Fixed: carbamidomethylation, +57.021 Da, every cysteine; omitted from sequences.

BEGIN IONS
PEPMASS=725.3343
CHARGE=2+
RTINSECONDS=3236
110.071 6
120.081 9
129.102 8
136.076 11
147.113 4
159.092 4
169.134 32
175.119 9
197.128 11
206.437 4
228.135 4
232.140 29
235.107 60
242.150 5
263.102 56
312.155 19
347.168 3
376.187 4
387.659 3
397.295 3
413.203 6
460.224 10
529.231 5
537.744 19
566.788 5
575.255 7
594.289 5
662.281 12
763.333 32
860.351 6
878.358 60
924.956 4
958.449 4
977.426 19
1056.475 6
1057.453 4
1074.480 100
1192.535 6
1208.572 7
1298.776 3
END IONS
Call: DFLPVDTSNNN[Deamidated]GR - good, 85% / DFLPVDTSN[Deamidated]NNGR - speculative, 15%
Positional isomers that this scan does not fully resolve.
Bonds covered: 10 of 12
Measured neutral mass: 1448.654 Da
Order not shown by the fragments: D1-F2
What each peak is under the best match: imm F at 120.081, internal PV-CO at 169.134, y1+ at 175.119, internal PV at 197.128, y2+ at 232.140, a2+ at 235.107, b2+ at 263.102, internal PVD at 312.155, y3+ at 347.168, b3+ at 376.187, internal PVDT at 413.203, y10-NH3++ at 529.231, y10++ at 537.744, y5+ at 575.255, y11++ at 594.289, y6+ at 662.281, y7+ at 763.333, y8-H2O+ at 860.351, y8+ at 878.358, y9+ at 977.426, y10-H2O+ at 1056.475, y10-NH3+ at 1057.453, y10+ at 1074.480

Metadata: Sample species: Homo sapiens. Experimental condition: clinical group: histologically normal; time: adult; material: testis; extract: SDS-PAGE gel protein fractionation; method: gel fractionation, LTQ Orbitrap Elite; fraction: 06. Proteins were digested with trypsin. How were the ions fragmented? By HCD.